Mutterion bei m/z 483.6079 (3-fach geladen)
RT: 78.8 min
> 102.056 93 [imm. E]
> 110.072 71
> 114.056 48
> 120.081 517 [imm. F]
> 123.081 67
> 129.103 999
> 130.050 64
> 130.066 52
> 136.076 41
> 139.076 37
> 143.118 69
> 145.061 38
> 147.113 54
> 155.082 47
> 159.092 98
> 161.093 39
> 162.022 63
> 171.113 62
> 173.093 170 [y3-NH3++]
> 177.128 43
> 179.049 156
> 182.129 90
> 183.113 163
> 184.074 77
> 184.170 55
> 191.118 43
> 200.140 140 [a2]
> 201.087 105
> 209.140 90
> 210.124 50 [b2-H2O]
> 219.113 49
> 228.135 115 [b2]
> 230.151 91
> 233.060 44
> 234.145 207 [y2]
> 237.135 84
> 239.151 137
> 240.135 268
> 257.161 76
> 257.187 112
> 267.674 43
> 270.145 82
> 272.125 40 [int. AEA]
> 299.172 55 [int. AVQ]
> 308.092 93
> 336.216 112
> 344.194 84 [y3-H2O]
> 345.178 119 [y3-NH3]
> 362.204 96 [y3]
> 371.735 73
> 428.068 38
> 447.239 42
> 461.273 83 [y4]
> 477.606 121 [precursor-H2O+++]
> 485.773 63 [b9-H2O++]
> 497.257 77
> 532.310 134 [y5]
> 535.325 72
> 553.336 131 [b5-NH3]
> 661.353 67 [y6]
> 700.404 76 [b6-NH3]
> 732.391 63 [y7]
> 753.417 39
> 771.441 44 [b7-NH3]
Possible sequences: {"QVTKLFAEAVQKS": "very strong"}
Molecular formula: C65H109N17O20
Theoretical neutral mass: 1447.8035 Da
Share of listed intensity explained: 37%
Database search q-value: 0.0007
Organism: Mus musculus
Neutral mass: 1447.802 Da

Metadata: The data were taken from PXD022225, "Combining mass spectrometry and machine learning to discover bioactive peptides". The biological source of the sample is Mus musculus. The peptides under study were measured in the absence of a protease digestion step. Precursor fragmentation: HCD.